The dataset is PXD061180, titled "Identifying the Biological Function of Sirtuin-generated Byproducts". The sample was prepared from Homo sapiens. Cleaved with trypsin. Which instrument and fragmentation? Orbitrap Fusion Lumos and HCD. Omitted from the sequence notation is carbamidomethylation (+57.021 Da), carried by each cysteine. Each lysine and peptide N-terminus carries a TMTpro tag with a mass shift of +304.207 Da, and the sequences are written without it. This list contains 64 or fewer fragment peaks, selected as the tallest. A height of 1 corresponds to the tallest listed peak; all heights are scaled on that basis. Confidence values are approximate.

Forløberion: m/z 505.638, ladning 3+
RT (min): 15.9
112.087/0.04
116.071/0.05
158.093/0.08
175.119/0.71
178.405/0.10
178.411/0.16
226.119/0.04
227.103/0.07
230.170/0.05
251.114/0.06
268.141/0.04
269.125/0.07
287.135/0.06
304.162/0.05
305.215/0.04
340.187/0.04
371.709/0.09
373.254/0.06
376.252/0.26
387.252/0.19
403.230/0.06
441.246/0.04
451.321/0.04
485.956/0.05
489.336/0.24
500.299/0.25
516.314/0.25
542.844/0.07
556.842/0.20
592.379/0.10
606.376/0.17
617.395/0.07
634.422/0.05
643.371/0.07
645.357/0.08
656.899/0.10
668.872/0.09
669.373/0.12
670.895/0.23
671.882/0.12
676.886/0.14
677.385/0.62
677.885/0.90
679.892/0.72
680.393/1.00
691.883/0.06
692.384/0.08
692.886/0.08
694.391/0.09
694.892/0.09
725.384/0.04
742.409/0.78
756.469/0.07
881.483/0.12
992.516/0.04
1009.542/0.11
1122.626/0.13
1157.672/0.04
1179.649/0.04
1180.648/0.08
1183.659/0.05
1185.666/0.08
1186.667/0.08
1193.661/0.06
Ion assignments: 112.087 (immonium R-NH3) | 158.093 (y1-NH3) | 175.119 (y1) | 227.103 (internal PE) | 287.135 (y2-NH3) | 304.162 (y2) | 305.215 (cleaved tag) | 340.187 (internal PEL) | 371.709 (y6++) | 376.252 (b1) | 387.252 (b4++) | 403.230 (y3) | 441.246 (y7-NH3++) | 489.336 (b2) | 500.299 (b6++) | 516.314 (y4) | 556.842 (b7++) | 606.376 (b8++) | 617.395 (b3) | 645.357 (y5) | 670.895 (b9++) | 725.384 (y6-NH3) | 742.409 (y6) | 756.469 (b4-NH3) | 881.483 (y7-NH3) | 1009.542 (y8-NH3) | 1122.626 (y9-NH3)
Peptide call: ALQRPELVER, 0.99
PTMs: only the fixed ones
Elemental formula: C60[13C]7H116N18[15N]2O19
Calculated monoisotopic mass: 1513.8901 Da
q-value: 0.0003
Protein match: sn-1-specific diacylglycerol lipase ABHD11 (ABHD11, Q8NFV4)
Organism: Homo sapiens